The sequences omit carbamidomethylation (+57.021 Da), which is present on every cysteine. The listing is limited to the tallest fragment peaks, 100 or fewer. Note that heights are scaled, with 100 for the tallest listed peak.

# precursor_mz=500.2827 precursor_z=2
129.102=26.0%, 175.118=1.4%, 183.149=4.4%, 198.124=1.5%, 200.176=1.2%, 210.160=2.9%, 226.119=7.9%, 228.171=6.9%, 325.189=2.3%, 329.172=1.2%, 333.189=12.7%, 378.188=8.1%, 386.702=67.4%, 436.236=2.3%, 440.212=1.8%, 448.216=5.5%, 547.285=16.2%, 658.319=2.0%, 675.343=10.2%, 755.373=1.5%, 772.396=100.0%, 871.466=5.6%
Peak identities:
mz,ion
175.118,y1 +R
333.189,y3 +GT
448.216,y4 +D
547.285,y5 +V
675.343,y6 +Q
772.396,y7 +P
386.702,y7++
871.466,y8 +V
436.236,y8++
228.171,b2 +KV
658.319,y6-NH3
329.172,y6-H2O++
755.373,y7-NH3
378.188,y7-NH3++
210.160,b2-H2O
325.189,b6-H2O++
200.176,a2
198.124,int PQ-CO
226.119,int PQ
440.212,int PQVD
Likeliest peptide: KVPQVDGTR
Match confidence: very high
Monoisotopic mass: 998.5509 Da
Share of listed intensity explained: 89%
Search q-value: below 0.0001
Protein match: Cytochrome b-c1 complex subunit 1, mitochondrial (ucr-1, P98080)

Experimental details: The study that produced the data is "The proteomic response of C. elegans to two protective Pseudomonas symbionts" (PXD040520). This sample is of Caenorhabditis elegans origin. Recorded for this sample: material: whole body; genotype: wild type; treatment: Escherichia coli OP50 (control); time: 12 h post L4 (young adult); medium: peptone-free medium plates. Proteins were subjected to digestion with trypsin. Instrument: Orbitrap Fusion Lumos, HCD.